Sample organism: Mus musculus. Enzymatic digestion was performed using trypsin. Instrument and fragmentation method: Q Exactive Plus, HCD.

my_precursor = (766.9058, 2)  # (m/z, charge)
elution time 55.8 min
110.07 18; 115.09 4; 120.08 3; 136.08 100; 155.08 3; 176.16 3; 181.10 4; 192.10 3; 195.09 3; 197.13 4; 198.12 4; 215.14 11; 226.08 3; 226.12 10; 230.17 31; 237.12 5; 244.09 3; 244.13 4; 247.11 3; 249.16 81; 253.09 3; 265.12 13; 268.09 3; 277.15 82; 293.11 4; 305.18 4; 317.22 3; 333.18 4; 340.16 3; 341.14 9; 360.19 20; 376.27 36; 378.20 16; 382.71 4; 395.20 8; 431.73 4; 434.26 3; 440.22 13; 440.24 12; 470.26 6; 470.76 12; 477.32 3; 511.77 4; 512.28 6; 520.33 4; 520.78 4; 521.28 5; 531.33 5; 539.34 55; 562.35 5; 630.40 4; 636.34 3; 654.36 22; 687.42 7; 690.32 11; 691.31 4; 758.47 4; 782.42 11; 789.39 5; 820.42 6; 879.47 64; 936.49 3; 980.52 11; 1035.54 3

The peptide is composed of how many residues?
10 residues.

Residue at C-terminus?
Lysine (K)

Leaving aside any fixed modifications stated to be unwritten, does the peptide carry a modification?
Yes. Modification(s): a TMT 6/10/11-plex tag on K10.

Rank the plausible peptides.
YLYLTPQDYK[TMT6plex]
Confidence in the match: 0.99

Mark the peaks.
376.27 y(1) | 539.34 y(2) | 654.36 y(3) | 782.42 y(4) | 440.24 y(5)^2 | 980.52 y(6) | 277.15 b(2) | 440.22 b(3) | 431.73 y(5)-17^2 | 636.34 b(5)-18 | 249.16 a(2) | 197.13 LT-18 internal | 198.12 PQ-28 internal | 215.14 LT internal | 226.12 PQ internal | 244.09 QD internal | 341.14 PQD internal | 360.19 YLT-18 internal | 378.20 YLT internal | 136.08 Imm-Y | 230.17 intact tag

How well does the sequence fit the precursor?
By calculation the m/z is 766.9135, which means an error of -10.1 ppm.

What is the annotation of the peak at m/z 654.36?
You are looking at y(3) at m/z 654.36, which corresponds to the last 3 residues (DYK), charge 1+.

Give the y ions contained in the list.
y1, y2, y3, y4, y5 and y6.

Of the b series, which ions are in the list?
b2 and b3.